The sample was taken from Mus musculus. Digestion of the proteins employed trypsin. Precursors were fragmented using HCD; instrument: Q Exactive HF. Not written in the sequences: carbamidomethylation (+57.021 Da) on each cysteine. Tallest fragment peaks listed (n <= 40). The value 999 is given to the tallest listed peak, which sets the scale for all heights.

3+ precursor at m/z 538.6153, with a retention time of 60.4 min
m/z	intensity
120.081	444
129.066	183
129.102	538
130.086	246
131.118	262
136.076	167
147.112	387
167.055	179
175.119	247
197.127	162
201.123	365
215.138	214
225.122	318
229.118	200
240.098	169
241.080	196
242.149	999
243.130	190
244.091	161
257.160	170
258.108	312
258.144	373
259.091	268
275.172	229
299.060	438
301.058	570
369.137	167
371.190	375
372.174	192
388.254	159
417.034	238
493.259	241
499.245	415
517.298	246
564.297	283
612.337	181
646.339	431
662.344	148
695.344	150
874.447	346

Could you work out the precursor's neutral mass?
1612.824 Da, calculated as (m/z − 1.00728) × 3.

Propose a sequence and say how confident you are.
LQEQLQDLEELQK, 99%

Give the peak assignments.
* 129.102 = y1-H2O
* 130.086 = y1-NH3
* 147.112 = y1
* 201.123 = int(DL-CO)
* 225.122 = b2-NH3
* 229.118 = int(DL)
* 240.098 = int(QE-H2O)
* 241.080 = int(EE-H2O)
* 242.149 = b2
* 244.091 = int(QD)
* 257.160 = y2-H2O
* 258.108 = int(QE)
* 258.144 = y2-NH3
* 259.091 = int(EE)
* 275.172 = y2
* 371.190 = b3
* 372.174 = int(LEE)
* 388.254 = y3
* 499.245 = b4
* 517.298 = y4
* 612.337 = b5
* 646.339 = y5
* 874.447 = y7

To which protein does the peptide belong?
Nuclear mitotic apparatus protein 1 (Numa1, E9Q7G0), residues 1613 to 1625.

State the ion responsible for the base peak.
mz=242.149; ion=b2; description=the first 2 residues (LQ), charge 1+